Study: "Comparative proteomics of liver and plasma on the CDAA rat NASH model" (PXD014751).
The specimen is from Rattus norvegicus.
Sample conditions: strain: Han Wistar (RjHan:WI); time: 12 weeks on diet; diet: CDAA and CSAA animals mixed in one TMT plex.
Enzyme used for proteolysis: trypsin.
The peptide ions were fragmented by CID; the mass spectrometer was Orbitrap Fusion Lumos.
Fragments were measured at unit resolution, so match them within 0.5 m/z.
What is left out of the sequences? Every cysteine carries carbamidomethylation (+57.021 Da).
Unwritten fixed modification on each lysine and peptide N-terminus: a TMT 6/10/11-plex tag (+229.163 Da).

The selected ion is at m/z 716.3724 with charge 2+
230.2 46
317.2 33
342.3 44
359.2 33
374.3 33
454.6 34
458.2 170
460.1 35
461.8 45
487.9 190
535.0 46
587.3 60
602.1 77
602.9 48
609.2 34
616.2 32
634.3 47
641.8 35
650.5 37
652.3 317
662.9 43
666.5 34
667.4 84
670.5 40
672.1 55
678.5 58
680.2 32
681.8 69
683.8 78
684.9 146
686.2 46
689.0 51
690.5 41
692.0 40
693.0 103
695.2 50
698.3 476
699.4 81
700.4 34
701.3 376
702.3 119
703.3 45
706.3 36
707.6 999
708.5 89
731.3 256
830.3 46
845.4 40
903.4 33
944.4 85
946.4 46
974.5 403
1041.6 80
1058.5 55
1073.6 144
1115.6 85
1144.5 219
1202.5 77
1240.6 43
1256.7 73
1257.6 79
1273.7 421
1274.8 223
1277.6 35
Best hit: SGNNENEVALR
How sure: almost certain, 99%
Alternatives: none found
PTMs: only the fixed ones
Monoisotopic mass: 1430.7317 Da
Matched intensity: 49%
Bonds covered: 10 of 10
Species: Rattus norvegicus
Stretches of unproven order: none
Ion assignments: precursor-H2O²⁺ at 707.6, b7 at 974.5, y6 at 701.3, b5 at 731.3, b9 at 1144.5, y4 at 458.2, b8 at 1073.6, y6 M+1 at 702.3, y10 at 1115.6, y8 at 944.4, b10 at 1257.6, b4 at 602.1, y5 at 587.3, y9 at 1058.5, a7 at 946.4, y7 at 830.3, b10-NH3 at 1240.6, b6 at 845.4, a3 at 460.1, b1 at 317.2, y3 at 359.2, b2 at 374.3